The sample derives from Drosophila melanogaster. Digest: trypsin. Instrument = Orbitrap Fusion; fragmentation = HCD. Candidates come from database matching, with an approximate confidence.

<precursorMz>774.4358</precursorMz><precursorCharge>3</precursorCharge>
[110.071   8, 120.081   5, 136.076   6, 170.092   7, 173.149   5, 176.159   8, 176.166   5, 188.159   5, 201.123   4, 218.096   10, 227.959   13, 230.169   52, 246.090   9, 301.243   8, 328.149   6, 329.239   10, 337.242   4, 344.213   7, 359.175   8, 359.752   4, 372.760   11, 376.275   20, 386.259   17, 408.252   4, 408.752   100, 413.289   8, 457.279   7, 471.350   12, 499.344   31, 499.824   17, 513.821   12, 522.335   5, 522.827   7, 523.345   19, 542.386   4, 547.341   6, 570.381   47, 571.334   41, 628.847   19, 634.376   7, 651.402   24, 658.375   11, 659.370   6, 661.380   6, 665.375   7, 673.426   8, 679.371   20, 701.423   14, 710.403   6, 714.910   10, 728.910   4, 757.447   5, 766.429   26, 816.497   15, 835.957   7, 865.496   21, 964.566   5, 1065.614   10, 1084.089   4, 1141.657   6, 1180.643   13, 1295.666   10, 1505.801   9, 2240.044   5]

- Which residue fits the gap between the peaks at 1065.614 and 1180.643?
  Gap: 115.029 | Match: aspartate (D) | Residue mass: 115.027

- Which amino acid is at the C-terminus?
  Lysine [K].

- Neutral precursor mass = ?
  2320.286 Da. Working: subtract the proton mass 1.00728 from the m/z, then multiply by 3.

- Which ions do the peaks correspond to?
  376.28,y1
523.35,y2
651.40,y3
766.43,y4
865.50,y5
964.57,y6
1065.61,y7
1180.64,y8
1295.67,y9
1505.80,y11
344.21,b1
816.50,b3
408.75,b3++
457.28,b4++
513.82,b5++
1141.66,b6
571.33,b6++
628.85,b7++
679.37,b8++
728.91,b9++
835.96,b11++
634.38,y3-NH3
201.12,int. TV
120.08,F immonium
230.17,intact tag

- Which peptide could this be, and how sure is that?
    [TMT6plex]-NK[TMT6plex]DPLN[Deamidated]DTVVDQFK[TMT6plex] 99%